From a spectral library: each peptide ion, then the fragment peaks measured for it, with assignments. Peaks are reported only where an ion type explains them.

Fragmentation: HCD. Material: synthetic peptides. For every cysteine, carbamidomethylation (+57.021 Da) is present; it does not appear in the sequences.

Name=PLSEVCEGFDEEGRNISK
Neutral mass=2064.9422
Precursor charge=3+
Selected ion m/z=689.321
     mass/charge    intensity [%]       assignment
--------------------------------------------------
          129.10             5.29            y1-18
          147.11             4.42               y1
          183.15            31.75               a2
          211.14            21.65               b2
          234.15             4.33               y2
          298.18             4.17               b3
          427.22             3.53               b4
          466.74             4.03             y8^2
          526.29             3.42               b5
          626.30             3.74            y11^2
          668.30             4.85            b6-18
          683.32            35.47   precursor-18^3
          770.84            16.25            y13^2
          820.37            15.14            y14^2
          884.90            11.22            y15^2
          919.42             3.25         y16-18^2
          928.41           100.00            y16^2
          984.95            20.00            y17^2
Estimated confidence: confident, 99%

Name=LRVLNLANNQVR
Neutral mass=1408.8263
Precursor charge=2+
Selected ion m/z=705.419
     mass/charge    intensity [%]       assignment
--------------------------------------------------
          175.12            88.68               y1
          253.17           100.00            b2-17
          270.19            37.65               b2
          352.23            38.38            b3-17
          596.39            24.23               b5
          630.33            24.28               y5
          696.91            95.65   precursor-17^2
          701.37            54.35               y6
          709.47            26.57               b6
          780.51            27.03               b7
          814.45            32.74               y7
          894.56            22.52               b8
          928.49            55.24               y8
         1041.58            52.34               y9
         1136.65            29.00              b10
         1140.65            61.41              y10
         1207.72            34.54              a11
         1235.72            26.38              b11
Estimated confidence: confident, 99%